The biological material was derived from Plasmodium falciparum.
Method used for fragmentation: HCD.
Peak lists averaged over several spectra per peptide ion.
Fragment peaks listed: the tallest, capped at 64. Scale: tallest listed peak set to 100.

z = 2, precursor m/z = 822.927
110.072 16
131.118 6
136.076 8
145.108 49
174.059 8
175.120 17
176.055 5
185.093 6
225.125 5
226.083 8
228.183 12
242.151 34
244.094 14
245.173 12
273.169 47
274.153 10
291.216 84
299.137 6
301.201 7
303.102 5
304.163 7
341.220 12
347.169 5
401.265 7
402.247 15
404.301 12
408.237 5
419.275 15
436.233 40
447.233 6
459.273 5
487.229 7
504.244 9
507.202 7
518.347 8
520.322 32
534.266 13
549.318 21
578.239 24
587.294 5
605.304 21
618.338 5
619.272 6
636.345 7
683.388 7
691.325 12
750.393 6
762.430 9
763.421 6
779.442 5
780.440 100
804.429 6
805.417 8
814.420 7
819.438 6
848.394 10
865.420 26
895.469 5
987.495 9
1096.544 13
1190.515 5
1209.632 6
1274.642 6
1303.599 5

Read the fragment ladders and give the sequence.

At charge 2+, a precursor m/z of 822.927 gives a neutral mass of 1643.839 Da.

Start at 19.018 (water plus a proton) and follow the y series from the C-terminus:
y1 291.216: +272.198 = K(+144.10)
y2 419.275: +128.059 = Q
y3 520.322: +101.047 = T
y4 683.388: +163.066 = Y
y5 780.440: +97.052 = P
y6 895.469: +115.029 = D
y8 1096.544: +201.075 = possibly N + S
y9 1209.632: +113.088 = L/I
Remaining mass between the last y ion and MH+: 435.21 = possibly Q + Y, after taking off the terminal +144.10

Take a proton (1.007) as the start and read the b series from the N-terminus:
b1 273.169: +272.162 = Q with the terminal +144.10
b2 436.233: +163.064 = Y
b3 549.318: +113.085 = L/I
b4 636.345: +87.027 = S
b5 750.393: +114.048 = N
b6 865.420: +115.027 = D

The matching peptide is (+144.10)-QYISNDPYTQK(+144.10); 1643.840 Da is its calculated mass. These steps cannot tell L from I.

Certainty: very strong
Ion assignments: 136.076 = Y immonium; 145.108 = cleaved tag; 245.173 = a1; 273.169 = b1; 291.216 = y1; 401.265 = y2-H2O; 402.247 = y2-NH3; 408.237 = a2; 419.275 = y2; 436.233 = b2; 520.322 = y3; 549.318 = b3; 618.338 = b4-H2O; 636.345 = b4; 683.388 = y4; 750.393 = b5; 762.430 = y5-H2O; 763.421 = y5-NH3; 780.440 = y5; 814.420 = precursor-NH3^2+; 848.394 = b6-NH3; 865.420 = b6; 895.469 = y6; 1096.544 = y8; 1209.632 = y9